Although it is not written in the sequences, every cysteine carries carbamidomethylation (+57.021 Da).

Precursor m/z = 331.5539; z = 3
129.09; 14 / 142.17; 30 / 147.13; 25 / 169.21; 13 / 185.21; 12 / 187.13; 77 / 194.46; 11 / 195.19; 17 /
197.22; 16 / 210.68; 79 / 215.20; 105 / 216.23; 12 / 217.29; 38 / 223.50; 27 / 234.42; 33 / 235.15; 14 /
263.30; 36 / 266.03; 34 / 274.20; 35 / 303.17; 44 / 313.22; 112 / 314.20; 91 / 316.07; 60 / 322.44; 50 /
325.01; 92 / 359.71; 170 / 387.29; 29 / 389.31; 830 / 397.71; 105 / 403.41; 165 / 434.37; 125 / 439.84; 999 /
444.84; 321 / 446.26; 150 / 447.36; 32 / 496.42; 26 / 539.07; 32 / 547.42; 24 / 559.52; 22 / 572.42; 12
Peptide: unidentified
Observed mass: 991.640 Da

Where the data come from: The sample material stems from Staphylococcus aureus subsp. aureus str. Newman. Recorded for this sample: strain: Newman; material: cells; medium: chemically defined medium without methionine; treatment: methionine addition after methionine deprivation; dose: 10 mM methionine. Protein digestion was performed with trypsin. Low-resolution MS/MS; allow 0.5 m/z on fragment masses.